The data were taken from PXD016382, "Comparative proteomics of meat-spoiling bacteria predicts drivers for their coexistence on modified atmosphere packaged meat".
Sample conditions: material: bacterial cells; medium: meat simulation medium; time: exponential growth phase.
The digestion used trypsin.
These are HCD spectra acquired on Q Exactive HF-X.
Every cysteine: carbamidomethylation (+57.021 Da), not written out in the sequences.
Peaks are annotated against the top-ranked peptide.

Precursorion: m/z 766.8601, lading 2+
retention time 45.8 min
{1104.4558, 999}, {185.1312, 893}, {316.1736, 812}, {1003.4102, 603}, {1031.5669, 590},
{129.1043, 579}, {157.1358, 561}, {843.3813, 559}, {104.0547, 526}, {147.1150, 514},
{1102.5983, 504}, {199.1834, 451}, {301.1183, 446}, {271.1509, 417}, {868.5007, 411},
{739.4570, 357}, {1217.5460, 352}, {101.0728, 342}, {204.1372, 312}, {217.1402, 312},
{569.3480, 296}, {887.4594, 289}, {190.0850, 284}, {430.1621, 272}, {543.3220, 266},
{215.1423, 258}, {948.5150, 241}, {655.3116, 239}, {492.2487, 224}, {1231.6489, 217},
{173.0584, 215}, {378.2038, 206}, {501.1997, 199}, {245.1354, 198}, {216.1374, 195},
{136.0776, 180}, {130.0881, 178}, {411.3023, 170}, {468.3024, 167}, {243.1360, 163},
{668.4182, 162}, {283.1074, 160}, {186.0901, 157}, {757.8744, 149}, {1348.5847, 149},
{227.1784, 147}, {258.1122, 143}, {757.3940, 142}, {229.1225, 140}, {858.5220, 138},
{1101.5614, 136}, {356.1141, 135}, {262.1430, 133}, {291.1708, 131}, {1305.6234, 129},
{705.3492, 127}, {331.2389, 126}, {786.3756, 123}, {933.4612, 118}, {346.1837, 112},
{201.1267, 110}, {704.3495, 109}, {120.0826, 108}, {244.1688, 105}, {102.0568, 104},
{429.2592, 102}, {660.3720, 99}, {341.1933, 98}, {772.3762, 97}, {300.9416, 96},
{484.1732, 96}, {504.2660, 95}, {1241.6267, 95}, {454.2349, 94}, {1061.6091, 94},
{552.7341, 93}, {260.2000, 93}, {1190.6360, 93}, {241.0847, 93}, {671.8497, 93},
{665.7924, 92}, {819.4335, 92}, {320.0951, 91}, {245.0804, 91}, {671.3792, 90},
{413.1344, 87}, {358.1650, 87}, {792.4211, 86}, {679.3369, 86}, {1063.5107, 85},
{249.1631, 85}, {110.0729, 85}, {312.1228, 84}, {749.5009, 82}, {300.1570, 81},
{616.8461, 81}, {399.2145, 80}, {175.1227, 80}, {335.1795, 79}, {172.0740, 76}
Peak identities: {"147.12": "y1 +K", "204.14": "y2 +G", "291.17": "y3 +S", "378.20": "y4 +S", "492.25": "y5 +N", "655.31": "y6 +Y", "843.38": "y8 +GM", "1003.41": "y9 +C", "1104.46": "y10 +T", "552.73": "y10²⁺", "1217.55": "y11 +L", "1348.58": "y12 +M", "185.13": "b2 +AL", "316.17": "b3 +M", "429.26": "b4 +L", "129.10": "y1-H2O", "130.09": "y1-NH3", "665.79": "y12-H2O²⁺", "157.14": "a2", "346.18": "internal MLT", "104.05": "imm M", "136.08": "imm Y"}
Leading candidate: ALMLTCGMYNSSGK, probability 0.99
Modifications: only the fixed ones
Elemental formula: C63H105N17O21S3
Precursor error: +14.6 ppm
Backbone bonds with an ion: 11 of 13
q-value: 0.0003
Protein: Glutaminase (glsA, A0A1D2KID4)
Protein positions: 227-240
Species: Brochothrix thermosphacta
Residues the ladder does not order: A1-L2, G7-M8
Apparently also in the isolation window: DGQEAYEAVTHALK (2+, m/z 766.38): b2 173.06, y2 260.20, b3 301.12, y3 331.24, b4 430.16, y4 468.30, b5 501.20, y5 569.35, y6 668.42, y7 739.46, y8 868.50, y9 1031.57, y10 1102.60, y11 1231.65